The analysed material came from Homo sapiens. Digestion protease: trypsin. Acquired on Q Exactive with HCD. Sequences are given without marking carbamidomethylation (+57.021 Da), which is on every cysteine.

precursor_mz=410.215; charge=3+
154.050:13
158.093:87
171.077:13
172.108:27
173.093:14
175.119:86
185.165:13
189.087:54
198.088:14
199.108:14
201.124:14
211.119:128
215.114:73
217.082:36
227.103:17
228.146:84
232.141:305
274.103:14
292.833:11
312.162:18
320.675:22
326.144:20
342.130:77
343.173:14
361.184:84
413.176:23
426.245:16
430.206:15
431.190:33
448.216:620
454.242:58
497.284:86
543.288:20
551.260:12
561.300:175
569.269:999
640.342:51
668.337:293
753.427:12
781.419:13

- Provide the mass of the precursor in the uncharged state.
  1227.623 Da, calculated as (m/z − 1.00728) × 3.

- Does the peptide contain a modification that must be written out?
  No, none.

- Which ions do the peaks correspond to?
  175.119 [y1+]; 232.141 [y2+]; 361.184 [y3+]; 448.216 [y4+]; 561.300 [y5+]; 228.146 [b2+]; 454.242 [b4+]; 569.269 [b5+]; 668.337 [b6+]; 781.419 [b7+]; 158.093 [y1-NH3+]; 215.114 [y2-NH3+]; 343.173 [y3-H2O+]; 430.206 [y4-H2O+]; 431.190 [y4-NH3+]; 543.288 [y5-H2O+]; 211.119 [b2-NH3+]; 551.260 [b5-H2O+]; 426.245 [a4+]; 640.342 [a6+]; 753.427 [a7+]; 189.087 [internal-SE-CO]; 199.108 [internal-PE-CO]; 201.124 [internal-IS]; 217.082 [internal-SE]; 227.103 [internal-PE]; 274.103 [internal-SEG]; 342.130 [internal-PED]

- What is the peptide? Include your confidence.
  ARPEDVISEGR (99%)

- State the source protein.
  3-mercaptopyruvate sulfurtransferase (MPST, P25325), residues 283 to 293.